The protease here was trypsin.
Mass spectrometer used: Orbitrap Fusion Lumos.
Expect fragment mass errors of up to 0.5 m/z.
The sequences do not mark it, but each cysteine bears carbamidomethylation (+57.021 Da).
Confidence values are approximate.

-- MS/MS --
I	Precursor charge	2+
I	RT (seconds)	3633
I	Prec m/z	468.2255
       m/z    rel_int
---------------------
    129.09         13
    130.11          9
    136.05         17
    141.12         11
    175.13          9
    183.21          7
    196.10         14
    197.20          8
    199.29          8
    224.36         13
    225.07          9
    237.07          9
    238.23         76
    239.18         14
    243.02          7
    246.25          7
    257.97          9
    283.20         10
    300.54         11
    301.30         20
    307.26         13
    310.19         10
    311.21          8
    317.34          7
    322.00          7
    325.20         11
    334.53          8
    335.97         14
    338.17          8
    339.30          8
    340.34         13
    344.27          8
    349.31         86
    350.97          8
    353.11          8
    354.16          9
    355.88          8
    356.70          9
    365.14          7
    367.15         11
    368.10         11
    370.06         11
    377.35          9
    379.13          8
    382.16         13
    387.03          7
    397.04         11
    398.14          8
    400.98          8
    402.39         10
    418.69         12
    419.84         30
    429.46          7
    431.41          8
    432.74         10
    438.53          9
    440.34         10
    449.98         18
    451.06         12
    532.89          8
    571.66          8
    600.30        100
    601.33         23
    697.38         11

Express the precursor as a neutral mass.
The value is 934.436 Da, the product of (m/z − 1.00728) and 2.

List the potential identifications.
S(ph)APPNITR
Reliability: 95%

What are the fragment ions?
141.12 is b(2)-H3PO4; 175.13 is y(1); 238.23 is b(3)-H3PO4; 335.97 is b(3); 349.31 is y(6)++; 600.30 is y(5); 601.33 is y(5) isotope; 697.38 is y(6)

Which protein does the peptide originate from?
Down-regulator of invasive growth 2 (DIG2, Q03373), residues 124 to 131.

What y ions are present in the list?
y1, y5 and y6.

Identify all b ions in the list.
b3.

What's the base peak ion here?
The peak at m/z 600.30 comes from y(5), that is, the last 5 residues (PNITR), charge 1+.